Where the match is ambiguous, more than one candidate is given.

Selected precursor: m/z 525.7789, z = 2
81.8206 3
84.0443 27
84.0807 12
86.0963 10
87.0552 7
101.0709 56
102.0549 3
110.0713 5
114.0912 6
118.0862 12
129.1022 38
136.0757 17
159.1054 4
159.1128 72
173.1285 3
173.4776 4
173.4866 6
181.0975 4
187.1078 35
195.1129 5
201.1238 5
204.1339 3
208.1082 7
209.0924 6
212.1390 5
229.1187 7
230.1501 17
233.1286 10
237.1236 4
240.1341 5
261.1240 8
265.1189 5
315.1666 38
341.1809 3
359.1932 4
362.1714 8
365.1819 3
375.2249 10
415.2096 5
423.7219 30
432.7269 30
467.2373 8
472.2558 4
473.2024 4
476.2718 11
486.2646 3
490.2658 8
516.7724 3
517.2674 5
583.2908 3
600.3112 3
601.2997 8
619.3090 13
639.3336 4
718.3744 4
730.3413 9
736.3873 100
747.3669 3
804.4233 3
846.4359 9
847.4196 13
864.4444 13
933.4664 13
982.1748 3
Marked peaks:
- immonium E-18, 84.0443
- immonium K-17, 84.0807
- immonium Q, 101.0709
- immonium E, 102.0549
- y1, 118.0862
- immonium Y, 136.0757
- a2, 159.1128
- b2, 187.1078
- int. TK-18, 212.1390
- y2-18, 229.1187
- int. TK, 230.1501
- int. PY-28, 233.1286
- int. YT-28, 237.1236
- int. PY, 261.1240
- int. YT, 265.1189
- b3, 315.1666
- int. TKE-18, 341.1809
- int. TKE, 359.1932
- int. PYT, 362.1714
- y3, 375.2249
- y7-18^2, 423.7219
- y7^2, 432.7269
- b8^2, 467.2373
- y4, 476.2718
- int. PYTK, 490.2658
- precursor-18^2, 516.7724
- precursor-17^2, 517.2674
- int. PYTKE, 619.3090
- y5, 639.3336
- y6-18, 718.3744
- y6, 736.3873
- b7, 804.4233
- y7-18, 846.4359
- y7-17, 847.4196
- y7, 864.4444
- b8, 933.4664
Candidates: {"SVQPYTKEV": "secure"}
Modified residues: none; Calculated monoisotopic mass: 1049.5393 Da; Error: +3.7 ppm; Backbone bonds with an ion: 7 of 8; Source protein: Signal transducer and activator of transcription 2 (STAT2, P52630); Organism: Homo sapiens; Observed mass: 1049.543 Da

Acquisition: The sample was obtained from Homo sapiens. Sample details: run type: fraction series; strain: SK-N-MC expressing HLA-A*02:01; material: cells; health: Ewing sarcoma; treatment: interferon gamma; dose: 100 IU/mL; time: 24 h; extract: HLA class I peptides (bb7.2 immunoprecipitation); fraction: 2. Enzyme: none (no digestion step). The instrument in this experiment was Orbitrap Fusion; ions were fragmented by HCD.